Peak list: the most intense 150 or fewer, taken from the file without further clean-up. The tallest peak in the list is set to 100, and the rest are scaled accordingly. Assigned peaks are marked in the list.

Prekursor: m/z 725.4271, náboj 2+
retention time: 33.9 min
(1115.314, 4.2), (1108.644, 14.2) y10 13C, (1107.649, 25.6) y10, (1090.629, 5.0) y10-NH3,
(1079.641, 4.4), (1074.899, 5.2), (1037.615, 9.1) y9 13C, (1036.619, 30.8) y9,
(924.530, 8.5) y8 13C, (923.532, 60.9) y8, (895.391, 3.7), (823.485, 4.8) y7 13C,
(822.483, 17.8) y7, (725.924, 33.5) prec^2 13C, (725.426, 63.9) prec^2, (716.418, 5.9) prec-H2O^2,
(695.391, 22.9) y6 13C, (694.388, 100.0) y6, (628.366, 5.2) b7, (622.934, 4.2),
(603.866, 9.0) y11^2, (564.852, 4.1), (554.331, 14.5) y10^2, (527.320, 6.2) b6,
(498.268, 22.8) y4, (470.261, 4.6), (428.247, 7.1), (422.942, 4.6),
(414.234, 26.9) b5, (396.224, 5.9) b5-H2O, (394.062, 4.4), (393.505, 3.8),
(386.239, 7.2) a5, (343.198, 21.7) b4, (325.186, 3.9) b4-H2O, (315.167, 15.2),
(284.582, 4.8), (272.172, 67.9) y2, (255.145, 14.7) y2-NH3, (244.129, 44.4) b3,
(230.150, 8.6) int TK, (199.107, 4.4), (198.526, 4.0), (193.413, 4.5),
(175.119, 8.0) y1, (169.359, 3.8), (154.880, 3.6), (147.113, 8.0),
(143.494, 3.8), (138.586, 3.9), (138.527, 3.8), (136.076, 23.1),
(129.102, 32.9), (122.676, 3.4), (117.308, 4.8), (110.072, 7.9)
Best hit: SGVVALTKPVPEPR
P(correct): 0.99
Theoretical neutral mass: 1448.8351 Da
Mass error: +3.1 ppm
Share of listed intensity explained: 79%
Bonds covered: 9 of 13
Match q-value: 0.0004
Organism: Homo sapiens
Precursor neutral mass: 1448.840 Da

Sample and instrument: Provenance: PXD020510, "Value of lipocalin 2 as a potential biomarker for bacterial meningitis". Sample species: Homo sapiens. The peptides result from digestion with trypsin. These spectra were measured on Q Exactive HF.